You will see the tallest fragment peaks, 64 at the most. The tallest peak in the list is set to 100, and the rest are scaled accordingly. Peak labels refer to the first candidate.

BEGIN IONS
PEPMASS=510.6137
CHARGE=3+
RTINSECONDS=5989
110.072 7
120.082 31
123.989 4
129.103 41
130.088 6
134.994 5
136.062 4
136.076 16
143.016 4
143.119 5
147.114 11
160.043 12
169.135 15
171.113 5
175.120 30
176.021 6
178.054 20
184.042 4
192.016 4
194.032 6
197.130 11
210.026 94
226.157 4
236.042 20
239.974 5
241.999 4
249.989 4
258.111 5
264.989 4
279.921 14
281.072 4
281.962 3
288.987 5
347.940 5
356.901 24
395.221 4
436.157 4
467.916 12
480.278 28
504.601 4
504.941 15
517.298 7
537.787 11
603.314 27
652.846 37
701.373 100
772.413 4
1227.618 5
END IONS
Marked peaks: y1 175.12, y6++ 395.22, y8++ 480.28, y9++ 537.79, y10++ 603.31, y11++ 652.85, y12++ 701.37, y12+++ 467.92, b2 226.16, y6-NH3 772.41, prec-NH3+++ 504.94, int. VA-CO 143.12, int. PV-CO 169.14, int. VA 171.11, int. PV 197.13, F immonium 120.08
Suggested sequence: KPVMDVAPFRVDR
P(correct): 99%
Elemental formula: C68H112N20O18S
Monoisotopic mass: 1528.8184 Da
Error: +0.6 ppm
Order taken from the database: V6-A7, P8-D12

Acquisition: Proteolysis: trypsin. Which instrument? Q Exactive.